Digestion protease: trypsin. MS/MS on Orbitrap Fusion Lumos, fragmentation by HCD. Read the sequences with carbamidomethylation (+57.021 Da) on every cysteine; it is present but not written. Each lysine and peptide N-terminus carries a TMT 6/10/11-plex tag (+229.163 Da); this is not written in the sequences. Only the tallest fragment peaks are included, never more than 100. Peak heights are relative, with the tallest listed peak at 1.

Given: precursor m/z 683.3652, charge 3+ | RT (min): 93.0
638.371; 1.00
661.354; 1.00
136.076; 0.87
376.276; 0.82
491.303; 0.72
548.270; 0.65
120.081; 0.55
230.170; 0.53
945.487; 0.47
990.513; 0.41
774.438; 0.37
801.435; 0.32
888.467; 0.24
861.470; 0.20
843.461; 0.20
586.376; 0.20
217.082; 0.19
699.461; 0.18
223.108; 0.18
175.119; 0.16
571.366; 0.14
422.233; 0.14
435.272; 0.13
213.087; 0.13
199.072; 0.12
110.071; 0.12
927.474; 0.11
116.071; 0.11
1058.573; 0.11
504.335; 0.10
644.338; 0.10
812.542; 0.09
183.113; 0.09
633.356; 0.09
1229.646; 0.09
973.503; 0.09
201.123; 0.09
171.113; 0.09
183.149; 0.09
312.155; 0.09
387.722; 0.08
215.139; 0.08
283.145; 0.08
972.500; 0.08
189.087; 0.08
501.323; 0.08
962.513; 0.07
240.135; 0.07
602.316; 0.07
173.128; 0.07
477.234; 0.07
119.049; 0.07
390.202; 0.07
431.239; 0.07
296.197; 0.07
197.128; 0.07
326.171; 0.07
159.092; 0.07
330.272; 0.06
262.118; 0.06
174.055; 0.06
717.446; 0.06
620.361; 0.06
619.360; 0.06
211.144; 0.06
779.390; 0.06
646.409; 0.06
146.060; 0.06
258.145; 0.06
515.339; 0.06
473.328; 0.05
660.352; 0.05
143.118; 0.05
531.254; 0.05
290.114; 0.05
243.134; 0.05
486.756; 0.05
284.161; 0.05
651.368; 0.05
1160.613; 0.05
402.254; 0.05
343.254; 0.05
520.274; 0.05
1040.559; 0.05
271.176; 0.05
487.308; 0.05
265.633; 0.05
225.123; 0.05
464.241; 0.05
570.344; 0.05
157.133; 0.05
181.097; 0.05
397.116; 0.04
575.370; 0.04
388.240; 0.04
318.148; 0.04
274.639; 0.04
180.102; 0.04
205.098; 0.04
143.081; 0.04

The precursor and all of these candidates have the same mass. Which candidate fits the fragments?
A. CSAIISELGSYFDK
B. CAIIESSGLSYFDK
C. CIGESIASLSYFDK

Choice A, CSAIISELGSYFDK.

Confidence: 99%
Annotation: 120.08 -> immonium F | 136.08 -> immonium Y | 143.12 -> internal LG-CO | 171.11 -> internal LG | 173.13 -> internal IS-CO | 183.11 -> internal IS-H2O | 189.09 -> internal SE-CO | 199.07 -> internal SE-H2O | 201.12 -> internal IS | 215.14 -> internal EL-CO | 217.08 -> internal SE | 225.12 -> internal EL-H2O | 230.17 -> whole tag | 240.14 -> internal LGS-H2O | 243.13 -> internal EL | 258.15 -> internal LGS | 376.28 -> y1 | 390.20 -> b1 | 464.24 -> y6-H2O++ | 477.23 -> b2 | 491.30 -> y2 | 520.27 -> a3 | 548.27 -> b3 | 620.36 -> y3-H2O | 633.36 -> a4 | 638.37 -> y3 | 661.35 -> b4 | 774.44 -> b5 | 801.44 -> y4 | 843.46 -> b6-H2O | 861.47 -> b6 | 888.47 -> y5 | 927.47 -> y6-H2O | 945.49 -> y6 | 962.51 -> a7 | 972.50 -> b7-H2O | 973.50 -> b7-H2O isotope | 990.51 -> b7 | 1040.56 -> y7-H2O | 1058.57 -> y7 | 1160.61 -> b9 | 1229.65 -> b10-H2O